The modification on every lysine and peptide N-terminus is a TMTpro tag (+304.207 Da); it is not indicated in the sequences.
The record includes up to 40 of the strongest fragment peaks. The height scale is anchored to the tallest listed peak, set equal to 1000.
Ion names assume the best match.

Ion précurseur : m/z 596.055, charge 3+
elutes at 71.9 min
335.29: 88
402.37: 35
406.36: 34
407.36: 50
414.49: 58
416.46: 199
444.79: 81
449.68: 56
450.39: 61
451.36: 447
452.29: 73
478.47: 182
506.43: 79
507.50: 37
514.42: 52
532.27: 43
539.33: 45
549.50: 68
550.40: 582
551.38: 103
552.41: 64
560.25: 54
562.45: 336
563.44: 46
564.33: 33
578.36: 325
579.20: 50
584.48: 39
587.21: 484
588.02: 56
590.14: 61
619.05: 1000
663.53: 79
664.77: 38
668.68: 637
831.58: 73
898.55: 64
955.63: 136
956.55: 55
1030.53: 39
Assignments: b6++ at 414.49, y5++ at 416.46, y6++ at 444.79, y1 at 451.36, y1 13C at 452.29, b8++ at 478.47, y2 at 550.40, y2 13C at 551.38, b10++ at 562.45, b11++ at 619.05, y3 at 663.53, b12++ at 668.68, y5 at 831.58, b7 at 898.55, b8 at 955.63, b8 13C at 956.55
Plausible peptides:
- AAPLVAAGPAIVK	almost certain, 99%
Modifications: only the fixed ones; Molecular formula: C71[13C]14H146N16[15N]4O20; Cleavages seen: 6 of 12; Protein match: RE04513p (Ccp84Ag, Q8MRD2); Observed mass: 1785.143 Da; Residues whose order the peaks leave open: A1-A6, P9-A10

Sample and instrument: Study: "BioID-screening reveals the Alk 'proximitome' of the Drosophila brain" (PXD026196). Source organism: Drosophila melanogaster. Experimental condition: material: larval brain; extract: streptavidin pull-down of biotinylated proteins. Cleavage enzyme: trypsin. Setup: Orbitrap Fusion Lumos, CID. Low-resolution MS/MS; allow 0.5 m/z on fragment masses.